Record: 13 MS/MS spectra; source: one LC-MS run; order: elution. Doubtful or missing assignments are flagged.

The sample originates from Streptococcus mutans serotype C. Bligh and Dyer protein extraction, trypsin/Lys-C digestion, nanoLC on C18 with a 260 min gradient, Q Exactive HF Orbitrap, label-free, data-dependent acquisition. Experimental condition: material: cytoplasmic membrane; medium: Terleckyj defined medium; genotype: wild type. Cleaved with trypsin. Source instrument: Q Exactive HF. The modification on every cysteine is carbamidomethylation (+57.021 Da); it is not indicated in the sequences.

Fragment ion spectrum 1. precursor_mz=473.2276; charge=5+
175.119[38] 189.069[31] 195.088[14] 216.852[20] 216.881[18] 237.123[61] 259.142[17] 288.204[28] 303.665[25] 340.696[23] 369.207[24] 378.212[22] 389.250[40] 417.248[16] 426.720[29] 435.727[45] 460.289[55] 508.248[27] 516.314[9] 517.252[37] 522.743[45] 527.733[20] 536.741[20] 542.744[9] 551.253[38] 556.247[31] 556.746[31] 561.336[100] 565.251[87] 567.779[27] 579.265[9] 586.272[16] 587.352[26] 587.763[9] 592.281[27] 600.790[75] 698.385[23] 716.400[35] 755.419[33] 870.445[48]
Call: unidentified
Neutral mass: 2361.102 Da

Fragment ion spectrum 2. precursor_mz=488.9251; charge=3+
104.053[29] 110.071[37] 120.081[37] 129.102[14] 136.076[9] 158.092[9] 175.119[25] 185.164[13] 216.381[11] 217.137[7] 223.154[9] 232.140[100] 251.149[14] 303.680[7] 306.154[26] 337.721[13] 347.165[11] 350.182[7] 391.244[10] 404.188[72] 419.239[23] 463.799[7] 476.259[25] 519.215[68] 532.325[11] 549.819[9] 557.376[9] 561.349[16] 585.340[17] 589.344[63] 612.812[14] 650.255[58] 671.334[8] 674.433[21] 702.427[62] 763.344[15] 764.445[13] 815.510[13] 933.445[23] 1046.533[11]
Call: NIEKDFGKGAVMR
P(correct): 40%
Neutral mass: 1463.753 Da
What each peak is: 175.12 y1, 306.15 y2, 476.26 y4, 158.09 y1-NH3, 104.05 immonium M, 120.08 immonium F

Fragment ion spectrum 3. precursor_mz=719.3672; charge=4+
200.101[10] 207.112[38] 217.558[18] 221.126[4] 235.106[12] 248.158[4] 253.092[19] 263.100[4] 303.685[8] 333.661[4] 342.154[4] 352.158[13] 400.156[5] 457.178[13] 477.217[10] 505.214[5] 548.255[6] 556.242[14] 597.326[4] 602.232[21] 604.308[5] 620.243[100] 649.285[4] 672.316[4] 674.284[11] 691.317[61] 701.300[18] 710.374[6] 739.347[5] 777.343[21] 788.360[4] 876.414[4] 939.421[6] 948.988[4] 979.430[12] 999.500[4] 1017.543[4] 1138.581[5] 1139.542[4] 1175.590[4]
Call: no reliable match
Neutral mass: 2873.440 Da

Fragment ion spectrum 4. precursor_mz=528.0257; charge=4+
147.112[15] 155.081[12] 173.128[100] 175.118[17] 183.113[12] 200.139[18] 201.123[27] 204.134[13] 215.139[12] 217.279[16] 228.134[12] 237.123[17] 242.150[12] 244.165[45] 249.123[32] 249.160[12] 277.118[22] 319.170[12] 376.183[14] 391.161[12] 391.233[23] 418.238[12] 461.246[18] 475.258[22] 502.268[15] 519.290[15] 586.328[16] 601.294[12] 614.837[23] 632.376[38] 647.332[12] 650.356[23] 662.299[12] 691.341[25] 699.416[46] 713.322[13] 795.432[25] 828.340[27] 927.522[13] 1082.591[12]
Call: no confident match
Neutral mass: 2108.074 Da

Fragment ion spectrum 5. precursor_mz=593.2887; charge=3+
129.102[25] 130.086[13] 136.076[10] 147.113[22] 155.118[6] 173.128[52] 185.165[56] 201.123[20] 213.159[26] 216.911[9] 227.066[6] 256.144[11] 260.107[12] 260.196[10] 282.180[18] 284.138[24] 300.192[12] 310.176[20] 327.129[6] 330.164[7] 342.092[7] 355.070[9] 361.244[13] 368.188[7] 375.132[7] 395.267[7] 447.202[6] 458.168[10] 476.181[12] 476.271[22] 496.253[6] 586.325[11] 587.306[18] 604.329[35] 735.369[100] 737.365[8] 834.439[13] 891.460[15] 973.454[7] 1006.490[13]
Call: unknown
Neutral mass: 1776.844 Da

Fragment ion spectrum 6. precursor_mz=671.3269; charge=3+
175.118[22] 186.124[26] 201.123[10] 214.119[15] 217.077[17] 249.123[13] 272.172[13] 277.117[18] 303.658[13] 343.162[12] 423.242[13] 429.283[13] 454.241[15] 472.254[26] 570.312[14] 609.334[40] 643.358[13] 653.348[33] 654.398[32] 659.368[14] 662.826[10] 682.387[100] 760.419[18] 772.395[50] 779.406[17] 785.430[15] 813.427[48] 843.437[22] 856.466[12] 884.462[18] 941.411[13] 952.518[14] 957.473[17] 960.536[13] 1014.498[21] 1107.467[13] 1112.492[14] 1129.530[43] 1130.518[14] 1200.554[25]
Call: unidentified
Neutral mass: 2010.959 Da

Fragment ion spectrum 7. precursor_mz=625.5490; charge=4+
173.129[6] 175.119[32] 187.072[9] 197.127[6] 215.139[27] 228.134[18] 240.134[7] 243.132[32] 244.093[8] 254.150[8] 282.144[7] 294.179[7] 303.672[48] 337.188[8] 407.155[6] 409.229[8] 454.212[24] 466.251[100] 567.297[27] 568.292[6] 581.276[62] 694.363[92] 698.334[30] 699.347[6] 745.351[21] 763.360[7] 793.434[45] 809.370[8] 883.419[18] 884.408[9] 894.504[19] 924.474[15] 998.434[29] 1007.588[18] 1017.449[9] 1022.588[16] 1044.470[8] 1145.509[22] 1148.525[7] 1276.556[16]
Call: no confident match
Neutral mass: 2498.167 Da

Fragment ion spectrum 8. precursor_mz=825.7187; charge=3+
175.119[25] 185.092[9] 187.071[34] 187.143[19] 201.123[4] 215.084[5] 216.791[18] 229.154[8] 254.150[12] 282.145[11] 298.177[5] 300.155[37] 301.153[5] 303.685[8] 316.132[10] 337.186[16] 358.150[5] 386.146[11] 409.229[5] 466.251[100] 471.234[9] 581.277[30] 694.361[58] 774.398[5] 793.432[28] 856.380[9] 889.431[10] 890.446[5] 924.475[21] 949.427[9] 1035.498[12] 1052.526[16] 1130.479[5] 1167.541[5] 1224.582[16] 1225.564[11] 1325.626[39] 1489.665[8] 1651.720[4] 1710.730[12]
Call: none found
Neutral mass: 2474.134 Da
Seems to contain ions of: EGLM(ox)TTIHAYTGDQM(ox)VLDGPHR/3 at m/z 825.39, with 175.12 y1, 187.07 b2, 300.16 b3, 409.23 y3, 466.25 y4, 581.28 y5, 694.36 y6, 793.43 y7

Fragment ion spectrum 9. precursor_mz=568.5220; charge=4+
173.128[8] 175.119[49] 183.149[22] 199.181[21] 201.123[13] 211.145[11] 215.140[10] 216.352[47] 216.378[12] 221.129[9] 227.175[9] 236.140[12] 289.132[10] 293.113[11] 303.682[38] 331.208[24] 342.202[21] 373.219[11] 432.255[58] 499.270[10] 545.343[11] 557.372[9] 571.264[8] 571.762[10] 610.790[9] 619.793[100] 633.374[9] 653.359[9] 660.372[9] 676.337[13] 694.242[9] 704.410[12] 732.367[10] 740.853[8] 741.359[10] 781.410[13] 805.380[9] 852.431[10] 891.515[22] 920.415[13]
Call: unidentified
Neutral mass: 2270.059 Da

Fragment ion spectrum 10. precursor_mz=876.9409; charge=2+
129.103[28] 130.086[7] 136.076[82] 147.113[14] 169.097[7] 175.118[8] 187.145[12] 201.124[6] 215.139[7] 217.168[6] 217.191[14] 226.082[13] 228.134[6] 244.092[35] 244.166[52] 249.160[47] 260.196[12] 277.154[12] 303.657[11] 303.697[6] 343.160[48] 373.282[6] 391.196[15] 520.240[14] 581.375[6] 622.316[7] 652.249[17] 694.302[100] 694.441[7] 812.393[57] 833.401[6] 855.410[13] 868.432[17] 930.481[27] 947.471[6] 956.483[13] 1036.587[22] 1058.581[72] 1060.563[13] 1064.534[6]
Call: unknown
Neutral mass: 1751.867 Da

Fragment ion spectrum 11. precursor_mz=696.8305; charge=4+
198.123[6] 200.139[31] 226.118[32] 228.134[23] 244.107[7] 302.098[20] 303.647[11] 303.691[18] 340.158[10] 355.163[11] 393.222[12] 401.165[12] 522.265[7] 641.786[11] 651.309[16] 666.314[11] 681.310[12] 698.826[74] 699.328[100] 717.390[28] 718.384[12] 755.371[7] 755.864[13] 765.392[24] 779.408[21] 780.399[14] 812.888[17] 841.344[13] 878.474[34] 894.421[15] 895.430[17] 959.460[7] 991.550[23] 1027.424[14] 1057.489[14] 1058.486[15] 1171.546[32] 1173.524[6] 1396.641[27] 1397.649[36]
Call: no confident match
Neutral mass: 2783.293 Da
Seems to contain ions of: GTGPGAEMTGWLNLPQNYDKEEFAR/4 at m/z 696.08, with 393.22 y3, 522.27 y4, 651.31 y5, 779.41 y6, 1057.49 y8, 1171.55 y9, 1396.64 y11

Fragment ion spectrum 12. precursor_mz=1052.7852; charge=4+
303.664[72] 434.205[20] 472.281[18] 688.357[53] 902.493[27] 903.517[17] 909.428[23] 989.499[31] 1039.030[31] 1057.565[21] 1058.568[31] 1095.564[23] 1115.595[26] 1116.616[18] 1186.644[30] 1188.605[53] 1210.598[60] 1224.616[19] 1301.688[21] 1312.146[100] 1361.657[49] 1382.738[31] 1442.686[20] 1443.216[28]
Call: unassigned
Neutral mass: 4207.112 Da

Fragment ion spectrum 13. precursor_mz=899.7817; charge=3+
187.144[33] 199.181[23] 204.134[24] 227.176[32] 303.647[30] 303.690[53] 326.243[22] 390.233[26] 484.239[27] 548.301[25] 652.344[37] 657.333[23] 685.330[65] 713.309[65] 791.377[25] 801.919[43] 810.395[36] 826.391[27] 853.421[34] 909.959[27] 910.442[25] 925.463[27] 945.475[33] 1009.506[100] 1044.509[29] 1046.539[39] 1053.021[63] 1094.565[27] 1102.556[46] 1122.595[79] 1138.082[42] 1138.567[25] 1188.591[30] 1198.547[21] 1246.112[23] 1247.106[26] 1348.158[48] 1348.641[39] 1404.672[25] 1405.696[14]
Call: no reliable match
Neutral mass: 2696.323 Da